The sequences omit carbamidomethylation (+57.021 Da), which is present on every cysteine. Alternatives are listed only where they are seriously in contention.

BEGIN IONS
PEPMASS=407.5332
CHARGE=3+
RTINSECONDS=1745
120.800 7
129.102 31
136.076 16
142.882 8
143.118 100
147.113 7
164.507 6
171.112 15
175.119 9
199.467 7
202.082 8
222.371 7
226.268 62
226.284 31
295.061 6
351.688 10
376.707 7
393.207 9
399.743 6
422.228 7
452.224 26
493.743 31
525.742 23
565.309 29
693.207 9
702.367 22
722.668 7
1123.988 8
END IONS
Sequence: GLGGSM(+15.99)HIYNR, 0.99
Formula: C51H81N17O16S; Calculated monoisotopic mass: 1219.5768 Da; Bond coverage: 5 of 10; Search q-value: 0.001; Observed mass: 1219.578 Da; Stretches of unproven order: G1-L2, G3-M6, Y9-N10
Peaks accounted for:
m/z 136.076: imm(Y)
m/z 143.118: a2
m/z 171.112: b2
m/z 175.119: y1
m/z 202.082: int GGS
m/z 351.688: y5++
m/z 452.224: y3
m/z 493.743: y9-CH4SO++
m/z 525.742: y9++
m/z 565.309: y4
m/z 702.367: y5

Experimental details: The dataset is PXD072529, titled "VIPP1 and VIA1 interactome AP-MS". Species in the dataset: Synechocystis sp. PCC 6803 and Chlamydomonas reinhardtii. Sample details: extract: co-immunoprecipitation eluate, in-gel trypsin digest. Proteins were proteolysed with trypsin. Fragmented using HCD.